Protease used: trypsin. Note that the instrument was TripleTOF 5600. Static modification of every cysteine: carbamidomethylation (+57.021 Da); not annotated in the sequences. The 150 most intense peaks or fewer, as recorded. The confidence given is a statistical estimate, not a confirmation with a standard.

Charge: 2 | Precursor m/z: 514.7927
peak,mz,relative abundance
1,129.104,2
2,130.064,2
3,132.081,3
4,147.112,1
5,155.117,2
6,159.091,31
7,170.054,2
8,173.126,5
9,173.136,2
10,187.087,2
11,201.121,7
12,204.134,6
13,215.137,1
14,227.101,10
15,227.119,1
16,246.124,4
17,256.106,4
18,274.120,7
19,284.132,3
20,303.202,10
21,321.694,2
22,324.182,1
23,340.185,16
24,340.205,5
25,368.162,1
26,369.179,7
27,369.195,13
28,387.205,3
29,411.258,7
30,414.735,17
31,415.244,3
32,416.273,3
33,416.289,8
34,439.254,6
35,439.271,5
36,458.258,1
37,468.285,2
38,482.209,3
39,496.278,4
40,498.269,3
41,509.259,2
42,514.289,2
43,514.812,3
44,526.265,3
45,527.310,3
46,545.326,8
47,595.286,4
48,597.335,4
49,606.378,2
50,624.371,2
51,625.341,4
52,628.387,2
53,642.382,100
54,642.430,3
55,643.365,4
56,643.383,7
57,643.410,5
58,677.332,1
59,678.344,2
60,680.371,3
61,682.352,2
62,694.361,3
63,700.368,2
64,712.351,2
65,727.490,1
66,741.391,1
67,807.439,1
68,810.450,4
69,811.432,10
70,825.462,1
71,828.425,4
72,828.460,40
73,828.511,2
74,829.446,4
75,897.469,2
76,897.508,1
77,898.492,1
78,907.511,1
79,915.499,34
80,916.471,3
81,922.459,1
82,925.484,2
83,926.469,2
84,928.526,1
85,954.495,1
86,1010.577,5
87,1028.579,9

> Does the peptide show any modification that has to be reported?
No, there is none to report.

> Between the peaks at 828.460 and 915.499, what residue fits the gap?
The spacing comes out at 87.039. That corresponds to serine (S), residue mass 87.032.

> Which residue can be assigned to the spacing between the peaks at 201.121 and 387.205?
The spacing of 186.084 matches tryptophan (W), whose residue mass is 186.079.

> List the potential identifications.
LSWPELVGK
Match confidence: 0.99

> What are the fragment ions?
y1-H2O 129.104 | y1 147.112 | immonium W 159.091 | a2 173.126 | b2 201.121 | y2 204.134 | int(PE) 227.101 | int(SW-CO) 246.124 | int(SW-H2O) 256.106 | int(SW) 274.120 | y3 303.202 | y6^2 321.694 | int(PEL) 340.185 | b3-H2O 369.195 | b3 387.205 | y7^2 414.735 | y4 416.289 | int(PELV) 439.254 | y8^2 458.258 | int(PELVG) 496.278 | int(WPEL) 526.265 | y5-H2O 527.310 | y5 545.326 | b5-H2O 595.286 | y6-H2O 624.371 | y6 642.382 | y6 isotope 643.383 | b7-H2O 807.439 | y7-H2O 810.450 | y7-NH3 811.432 | b7 825.462 | y7 828.460 | y8-H2O 897.469 | y8 915.499 | parent 1028.579